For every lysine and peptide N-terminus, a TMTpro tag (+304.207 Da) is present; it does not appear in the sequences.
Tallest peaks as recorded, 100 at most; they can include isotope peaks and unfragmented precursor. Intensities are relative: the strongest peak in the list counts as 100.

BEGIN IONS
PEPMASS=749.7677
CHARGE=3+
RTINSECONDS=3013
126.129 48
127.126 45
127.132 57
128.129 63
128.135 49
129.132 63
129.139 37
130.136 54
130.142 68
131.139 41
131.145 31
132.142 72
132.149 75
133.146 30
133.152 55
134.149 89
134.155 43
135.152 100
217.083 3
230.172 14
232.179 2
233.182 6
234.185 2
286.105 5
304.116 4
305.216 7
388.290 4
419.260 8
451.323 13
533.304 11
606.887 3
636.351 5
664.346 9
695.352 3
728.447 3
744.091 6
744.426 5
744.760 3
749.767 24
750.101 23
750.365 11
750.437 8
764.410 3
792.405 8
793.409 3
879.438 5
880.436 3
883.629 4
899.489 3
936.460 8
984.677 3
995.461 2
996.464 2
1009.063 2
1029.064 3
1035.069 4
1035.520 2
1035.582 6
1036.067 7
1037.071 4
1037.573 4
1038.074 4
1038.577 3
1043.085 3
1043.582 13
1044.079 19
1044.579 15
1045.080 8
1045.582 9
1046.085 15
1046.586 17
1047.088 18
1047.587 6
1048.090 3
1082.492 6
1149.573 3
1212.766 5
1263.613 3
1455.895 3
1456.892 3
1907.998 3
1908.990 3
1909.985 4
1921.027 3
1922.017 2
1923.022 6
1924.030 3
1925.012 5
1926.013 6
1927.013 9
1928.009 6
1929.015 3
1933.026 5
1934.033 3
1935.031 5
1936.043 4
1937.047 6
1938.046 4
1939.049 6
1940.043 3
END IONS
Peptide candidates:
1) NNMQSGVNNTKK, probability 99%
Chemical formula: C76[13C]21H166N22[15N]6O29S
Theoretical neutral mass: 2246.2623 Da
Precursor error: +8.4 ppm
Species: Mus musculus
Precursor neutral mass: 2246.281 Da
Stretches of unproven order: none
Fragment ions: reporter ion (126.129), reporter ion (127.126), reporter ion (127.132), reporter ion (128.129), reporter ion (128.135), reporter ion (129.132), reporter ion (129.139), reporter ion (130.136), reporter ion (130.142), reporter ion (131.139), reporter ion (131.145), reporter ion (132.142), reporter ion (132.149), reporter ion (133.146), reporter ion (133.152), reporter ion (134.149), reporter ion (134.155), reporter ion (135.152), intact tag (305.216), b(1) (419.260), y(1) (451.323), b(2) (533.304), y(5)²⁺ (606.887), a(3) (636.351), b(3) (664.346), y(8)²⁺ (728.447), p-NH3³⁺ (744.091), p-NH3³⁺+i (744.426), p-NH3³⁺+2i (744.760), p³⁺ (749.767), p³⁺+i (750.101), p³⁺+2i (750.437), a(4) (764.410), b(4) (792.405), b(4)+i (793.409), b(5) (879.438), b(5)+i (880.436), y(2) (883.629), b(6) (936.460), y(3) (984.677), b(7) (1035.520), b(8) (1149.573), y(5) (1212.766), b(9) (1263.613), y(8) (1455.895), y(8)+i (1456.892)

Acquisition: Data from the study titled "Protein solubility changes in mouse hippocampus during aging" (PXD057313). Species sampled: Mus musculus. The sample: run type: fraction series; material: hippocampus; fraction: 7. The proteins had been digested by trypsin. How were the spectra acquired? On Orbitrap Exploris 480, using HCD.